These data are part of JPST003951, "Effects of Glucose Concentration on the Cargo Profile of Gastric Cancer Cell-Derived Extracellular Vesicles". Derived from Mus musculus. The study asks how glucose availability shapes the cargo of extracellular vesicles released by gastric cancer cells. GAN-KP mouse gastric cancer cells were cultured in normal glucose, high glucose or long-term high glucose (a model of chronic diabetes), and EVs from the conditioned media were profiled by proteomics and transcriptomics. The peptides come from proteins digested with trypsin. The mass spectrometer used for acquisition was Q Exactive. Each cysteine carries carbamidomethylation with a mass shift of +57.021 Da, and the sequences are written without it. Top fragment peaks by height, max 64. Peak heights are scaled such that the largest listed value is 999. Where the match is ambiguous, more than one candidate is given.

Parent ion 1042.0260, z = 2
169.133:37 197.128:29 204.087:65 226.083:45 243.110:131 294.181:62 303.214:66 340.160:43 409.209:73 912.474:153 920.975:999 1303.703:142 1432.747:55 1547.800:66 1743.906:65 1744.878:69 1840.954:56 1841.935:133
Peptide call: NQPPVDEGATGASQSLLDRK (0.90)
Modifications: none
Formula: C86H143N27O33
Share of listed intensity explained: 85%
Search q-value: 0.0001
Taxon: Mus musculus
Residues whose order the peaks leave open: N1-Q2, P4-D6, G8-D18, R19-K20
Annotated peaks:
303.214  y2
1303.703  y13
1432.747  y14
1743.906  y17
1840.954  y18
920.975  y18++
243.110  b2
340.160  b3
912.474  y18-NH3++
226.083  b2-NH3
169.133  PV-CO internal
197.128  PV internal
294.181  PPV internal
409.209  PPVD internal